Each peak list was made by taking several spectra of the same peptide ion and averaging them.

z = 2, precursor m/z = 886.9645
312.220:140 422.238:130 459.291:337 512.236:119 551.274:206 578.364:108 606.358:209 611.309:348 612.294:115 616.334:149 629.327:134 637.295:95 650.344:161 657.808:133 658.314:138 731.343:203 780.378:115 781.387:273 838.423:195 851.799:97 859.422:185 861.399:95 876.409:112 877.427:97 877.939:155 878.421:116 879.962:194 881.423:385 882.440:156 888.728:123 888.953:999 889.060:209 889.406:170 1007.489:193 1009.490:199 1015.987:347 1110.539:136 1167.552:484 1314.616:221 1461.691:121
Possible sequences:
* VIVFFGTQTGTAEGFAK - confident
Molecular formula: C83H125N19O24
Calculated mass: 1771.9145 Da
Matched intensity: 44%
Order taken from the database: V1-V3, G10-A12, G14-K17
Assignments: b3+ 312.220, y4+ 422.238, b4+ 459.291, y5+ 551.274, a5+ 578.364, b5+ 606.358, y13++ 657.808, y13++ isotope 658.314, y14++ 731.343, y8+ 780.378, precursor-H2O++ 877.939, y9+ 881.423, y9+ isotope 882.440, y10+ 1009.490, y11+ 1110.539, y12+ 1167.552, y13+ 1314.616, y14+ 1461.691

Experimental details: Sample source (organism): Zea mays. Fragmentation = CID.